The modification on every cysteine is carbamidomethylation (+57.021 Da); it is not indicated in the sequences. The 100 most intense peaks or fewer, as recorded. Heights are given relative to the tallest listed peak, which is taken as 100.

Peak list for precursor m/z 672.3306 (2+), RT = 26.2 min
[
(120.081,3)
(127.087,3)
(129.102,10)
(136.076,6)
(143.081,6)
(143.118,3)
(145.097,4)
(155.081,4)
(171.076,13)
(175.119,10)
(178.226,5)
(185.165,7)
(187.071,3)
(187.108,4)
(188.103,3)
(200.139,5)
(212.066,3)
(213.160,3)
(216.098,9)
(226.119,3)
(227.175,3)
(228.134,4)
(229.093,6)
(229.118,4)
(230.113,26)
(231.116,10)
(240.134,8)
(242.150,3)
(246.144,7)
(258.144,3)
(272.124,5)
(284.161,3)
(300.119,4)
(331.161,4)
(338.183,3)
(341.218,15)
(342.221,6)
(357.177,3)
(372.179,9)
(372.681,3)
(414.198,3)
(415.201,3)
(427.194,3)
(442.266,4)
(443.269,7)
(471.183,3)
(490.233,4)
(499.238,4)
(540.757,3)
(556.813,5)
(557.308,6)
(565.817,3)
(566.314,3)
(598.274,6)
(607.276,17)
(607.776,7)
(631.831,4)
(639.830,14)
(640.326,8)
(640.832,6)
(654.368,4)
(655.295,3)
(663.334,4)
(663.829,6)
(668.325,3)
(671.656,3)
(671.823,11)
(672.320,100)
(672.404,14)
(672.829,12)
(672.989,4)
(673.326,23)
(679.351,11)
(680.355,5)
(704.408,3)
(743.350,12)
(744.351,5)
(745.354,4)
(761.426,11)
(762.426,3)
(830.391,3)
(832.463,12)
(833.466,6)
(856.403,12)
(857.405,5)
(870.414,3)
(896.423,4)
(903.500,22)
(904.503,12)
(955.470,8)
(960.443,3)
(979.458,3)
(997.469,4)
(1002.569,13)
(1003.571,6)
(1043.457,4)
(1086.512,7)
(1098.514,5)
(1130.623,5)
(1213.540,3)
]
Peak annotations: 246.144 y2+ +NI | 229.093 b2+ +NN | 896.423 b8+ | 997.469 b9+ +T | 499.238 b9++ | 1098.514 b10+ +T | 228.134 y2-H2O+ | 229.118 y2-NH3+ | 212.066 b2-NH3+ | 979.458 b9-H2O+ | 490.233 b9-H2O++ | 540.757 b10-H2O++ | 598.274 b11-NH3++ | 663.334 p-H2O++ | 663.829 p-H2O++ M+1
Best candidate: NNKDSHSLTTNI
Probability correct: 0.75
Other possibilities: none in contention
Observed mass: 1342.647 Da

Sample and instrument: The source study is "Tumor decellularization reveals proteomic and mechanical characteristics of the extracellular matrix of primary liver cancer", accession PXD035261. Taxon: Homo sapiens. The proteins underwent trypsin digestion. Acquired on Orbitrap Fusion Lumos with HCD.